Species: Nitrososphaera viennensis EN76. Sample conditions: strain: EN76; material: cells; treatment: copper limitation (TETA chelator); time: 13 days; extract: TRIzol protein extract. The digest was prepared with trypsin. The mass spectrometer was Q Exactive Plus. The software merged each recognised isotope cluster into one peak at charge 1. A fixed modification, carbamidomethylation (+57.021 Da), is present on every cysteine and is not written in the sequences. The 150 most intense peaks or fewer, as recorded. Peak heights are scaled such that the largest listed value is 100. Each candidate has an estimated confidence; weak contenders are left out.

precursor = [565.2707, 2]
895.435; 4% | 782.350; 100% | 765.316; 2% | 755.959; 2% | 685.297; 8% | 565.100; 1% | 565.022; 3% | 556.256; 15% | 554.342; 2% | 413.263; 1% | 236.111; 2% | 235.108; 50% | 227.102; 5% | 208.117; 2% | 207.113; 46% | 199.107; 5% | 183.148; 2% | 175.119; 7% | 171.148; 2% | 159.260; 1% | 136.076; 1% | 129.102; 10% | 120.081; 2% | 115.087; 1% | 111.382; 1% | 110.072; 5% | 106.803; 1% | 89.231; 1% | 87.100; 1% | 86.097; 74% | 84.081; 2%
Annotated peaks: 175.119: y1 +R, 556.256: y4 +SYM, 685.297: y5 +E, 782.350: y6 +P, 895.435: y7 +I, 235.108: b2 +SF, 765.316: y6-NH3, 207.113: a2, 199.107: internal PE-CO, 227.102: internal PE, 86.097: immonium L/I, 120.081: immonium F, 136.076: immonium Y, 87.100: immonium L/I M+1, 208.117: a2 M+1, 236.111: b2 M+1
Leading candidate: SFIPESYMR
Est. probability: 99%
Modified residues: none
Chemical formula: C51H76N12O15S
Explained intensity: 90%
Cleavages seen: 5 of 8
Source protein: Uncharacterized protein (NVIE_0772, A0A060HI59)
Taxon: Nitrososphaera viennensis
Order not fixed by the main ion series: S1-F2, S6-M8